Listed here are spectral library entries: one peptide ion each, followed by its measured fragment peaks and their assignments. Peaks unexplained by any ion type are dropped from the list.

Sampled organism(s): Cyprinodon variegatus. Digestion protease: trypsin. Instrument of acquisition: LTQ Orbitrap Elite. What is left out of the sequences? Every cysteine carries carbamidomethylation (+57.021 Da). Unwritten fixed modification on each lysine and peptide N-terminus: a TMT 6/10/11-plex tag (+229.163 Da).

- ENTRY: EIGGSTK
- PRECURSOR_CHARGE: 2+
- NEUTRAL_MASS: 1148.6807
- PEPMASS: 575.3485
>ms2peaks
230.170:999 [whole tag]
331.218:325 [a_1]
359.213:640 [b_1]
376.276:247 [y_1]
444.303:119 [a_2]
472.297:133 [b_2]
477.324:93 [y_2]
529.320:65 [b_3]
564.354:70 [y_3]
586.341:75 [b_4]
621.375:70 [y_4]
645.377:63 [a_5]
673.374:95 [b_5]
678.399:330 [y_5]
746.423:50 [a_6]
774.414:31 [b_6]
791.482:197 [y_6]
1149.683:979 [parent]
END
Confidence in the match: almost certain

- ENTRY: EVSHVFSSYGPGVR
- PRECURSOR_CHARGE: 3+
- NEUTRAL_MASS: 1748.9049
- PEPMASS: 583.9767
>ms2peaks
110.072:879 [imm. H]
136.076:264 [imm. Y]
175.119:191 [y_1]
230.170:378 [whole tag]
359.213:208 [b_1]
458.281:327 [b_2]
527.303:272 [b_3-H2O]
545.313:999 [b_3]
654.379:541 [a_4]
682.373:511 [b_4]
822.410:263 [y_8]
969.478:382 [y_9]
END
Confidence in the match: almost certain

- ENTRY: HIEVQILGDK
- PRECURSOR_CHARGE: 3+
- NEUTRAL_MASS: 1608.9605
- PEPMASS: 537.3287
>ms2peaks
101.071:110 [imm. Q]
102.055:31 [imm. E]
110.071:12 [imm. H]
228.135:25 [VQ internal]
230.170:247 [whole tag]
339.234:59 [a_1]
367.229:473 [b_1]
376.276:219 [y_1]
452.318:25 [a_2]
480.313:231 [b_2]
491.303:74 [y_2]
548.324:511 [y_3]
581.360:161 [a_3]
609.355:999 [b_3]
661.407:278 [y_4]
680.429:121 [a_4]
708.424:427 [b_4]
774.492:57 [y_5]
808.488:42 [a_5]
836.483:267 [b_5]
885.525:15 [y_6-NH3]
END
Confidence in the match: almost certain